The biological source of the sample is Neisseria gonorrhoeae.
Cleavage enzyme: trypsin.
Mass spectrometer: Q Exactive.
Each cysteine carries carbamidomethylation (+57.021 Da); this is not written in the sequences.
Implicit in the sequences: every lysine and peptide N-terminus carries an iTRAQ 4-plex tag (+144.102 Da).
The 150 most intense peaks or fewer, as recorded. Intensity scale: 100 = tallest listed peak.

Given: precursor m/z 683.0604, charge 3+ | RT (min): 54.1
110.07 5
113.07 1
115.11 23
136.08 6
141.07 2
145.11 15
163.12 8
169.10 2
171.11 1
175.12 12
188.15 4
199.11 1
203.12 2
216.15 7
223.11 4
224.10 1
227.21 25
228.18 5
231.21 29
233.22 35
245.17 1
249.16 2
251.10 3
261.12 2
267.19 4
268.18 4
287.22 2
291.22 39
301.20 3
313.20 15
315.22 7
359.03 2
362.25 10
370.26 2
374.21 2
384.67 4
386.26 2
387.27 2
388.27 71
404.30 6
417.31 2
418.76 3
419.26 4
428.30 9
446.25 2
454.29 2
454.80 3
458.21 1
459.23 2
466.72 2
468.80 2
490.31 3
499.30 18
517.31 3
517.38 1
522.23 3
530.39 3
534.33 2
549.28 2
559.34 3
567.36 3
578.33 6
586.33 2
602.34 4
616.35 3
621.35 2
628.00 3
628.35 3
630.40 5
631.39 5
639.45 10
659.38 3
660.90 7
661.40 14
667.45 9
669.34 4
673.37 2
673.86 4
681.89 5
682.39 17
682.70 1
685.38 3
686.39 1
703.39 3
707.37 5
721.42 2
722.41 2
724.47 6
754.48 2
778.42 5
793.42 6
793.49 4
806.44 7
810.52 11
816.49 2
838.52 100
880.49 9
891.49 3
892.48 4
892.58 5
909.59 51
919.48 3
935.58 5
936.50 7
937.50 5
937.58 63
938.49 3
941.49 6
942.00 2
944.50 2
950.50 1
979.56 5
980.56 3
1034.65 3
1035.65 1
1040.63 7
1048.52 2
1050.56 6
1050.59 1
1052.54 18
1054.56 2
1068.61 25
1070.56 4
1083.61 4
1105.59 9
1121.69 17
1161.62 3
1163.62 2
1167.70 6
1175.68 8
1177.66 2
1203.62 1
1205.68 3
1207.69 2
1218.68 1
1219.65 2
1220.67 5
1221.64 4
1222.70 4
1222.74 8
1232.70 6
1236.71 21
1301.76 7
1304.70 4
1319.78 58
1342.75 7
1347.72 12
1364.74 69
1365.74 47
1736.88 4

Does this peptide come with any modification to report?
No modifications to list.

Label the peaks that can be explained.
mz,ion
291.22,y1
388.27,y2
517.31,y3
630.40,y4
880.49,y6
979.56,y7
417.31,b1
530.39,b2
667.45,b3
724.47,b4
838.52,b5
937.58,b6
1068.61,b7
1167.70,b8
370.26,y2-H2O
499.30,y3-H2O
1236.71,b9-H2O
639.45,a3
810.52,a5
909.59,a6
1040.63,a7
110.07,imm. H
136.08,imm. Y
145.11,cleaved tag
115.11,reporter
980.56,y7 13C

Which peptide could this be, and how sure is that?
KLHGNVMVSYIEPK (secure, 99%)

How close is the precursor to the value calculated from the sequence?
The error is -3.3 ppm, given a calculated m/z of 683.0627.

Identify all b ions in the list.
b1, b2, b3, b4, b5, b6, b7 and b8.

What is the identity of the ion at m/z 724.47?
Assignment for m/z 724.47: b4, i.e. the first 4 residues (KLHG), charge 1+.